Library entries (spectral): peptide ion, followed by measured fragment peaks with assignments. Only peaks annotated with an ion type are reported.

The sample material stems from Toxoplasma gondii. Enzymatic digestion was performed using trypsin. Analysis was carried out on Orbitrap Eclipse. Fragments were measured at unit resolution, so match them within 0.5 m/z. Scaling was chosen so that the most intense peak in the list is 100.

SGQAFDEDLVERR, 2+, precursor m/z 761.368
120.12	100 [imm(F)]
175.11	43 [y1]
273.12	25 [b3]
331.26	31 [y2]
344.21	30 [b4]
458.93	81 [y7(2+)]
516.36	17 [y8(2+)]
625.50	16 [y10(2+)]
672.46	40 [y5]
752.73	51 [prec-H2O(2+)]
916.53	48 [y7]
917.54	19 [y7 13C]
1014.68	17 [y8-NH3]
1044.55	78 [b10-H2O]
1045.59	38 [b10-H2O 13C]
1161.73	16 [y9-NH3]
Certainty: very strong, 98%

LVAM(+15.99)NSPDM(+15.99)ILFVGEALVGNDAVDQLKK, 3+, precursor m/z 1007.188
120.03	49 [imm(F)]
185.20	40 [a2]
213.22	23 [b2]
284.30	25 [b3]
496.41	22 [b9(2+)]
516.46	33 [y4]
609.45	42 [b11(2+)]
631.47	29 [y5]
683.09	39 [b12(2+)]
730.68	18 [y6]
732.61	19 [b13(2+)]
761.36	23 [b14(2+)]
801.48	24 [y7]
916.55	18 [y8]
958.90	30 [y18(2+)]
974.58	18 [b9-NH3]
1030.73	30 [y9]
1031.58	19 [y9 13C]
1087.69	100 [y10]
1104.55	33 [b10]
1186.79	67 [y11]
1187.71	41 [y11 13C]
1194.94	71 [y22(2+)]
1217.74	27 [b11]
1218.69	22 [b11 13C]
1238.50	38 [y23(2+)]
1299.86	28 [y12]
1300.74	22 [y12 13C]
1370.81	18 [y13]
1556.94	59 [y15]
1557.96	36 [y15 13C]
Certainty: very strong, 99%

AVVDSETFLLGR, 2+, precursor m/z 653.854
120.10	18 [imm(F)]
143.11	76 [a2]
171.12	73 [b2]
175.17	13 [y1]
215.15	16 [y2-NH3]
232.19	19 [y2]
270.26	20 [b3]
345.23	22 [y3]
385.28	14 [b4]
458.36	19 [y4]
605.42	29 [y5]
706.53	52 [y6]
707.44	23 [y6 13C]
835.49	24 [y7]
836.61	15 [y7 13C]
922.53	68 [y8]
923.60	35 [y8 13C]
1037.63	100 [y9]
1038.58	49 [y9 13C]
1136.72	73 [y10]
1137.69	33 [y10 13C]
Certainty: very strong, 99%

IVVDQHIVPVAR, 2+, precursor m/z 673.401
110.01	35 [imm(H)]
175.20	53 [y1]
185.15	45 [a2]
213.14	80 [b2]
396.58	39 [y7(2+)]
427.34	28 [b4]
442.31	74 [y4]
443.32	30 [y4 13C]
518.11	42 [y9(2+)]
541.35	31 [y5]
567.54	100 [y10(2+)]
654.43	77 [y6]
664.64	48 [prec-H2O(2+)]
692.41	36 [b6]
791.57	59 [y7]
973.64	29 [a9]
Certainty: very strong, 99%

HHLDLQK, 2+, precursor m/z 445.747
86.09	83 [imm(L/I)]
129.07	100 [y1-H2O]
147.07	30 [y1]
247.11	16 [a2]
258.12	60 [y2-NH3 or b2-NH3]
275.18	70 [y2 or b2]
377.30	35 [y6(2+)]
388.35	42 [y3 or b3]
503.23	53 [b4 or y4]
599.40	13 [y5-NH3]
616.36	46 [y5 or b5]
753.47	29 [y6]
Certainty: very strong, 99%

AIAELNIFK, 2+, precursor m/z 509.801
86.10	61 [imm(L/I)]
120.07	16 [imm(F)]
129.15	11 [y1-H2O]
147.13	8 [y1]
157.15	60 [a2]
185.18	20 [b2]
228.16	5 [a3]
256.15	5 [b3]
294.22	7 [y2]
407.22	4 [y3]
634.45	8 [y5]
763.53	9 [y6]
834.74	100 [y7]
835.63	37 [y7 13C]
Certainty: very strong, 99%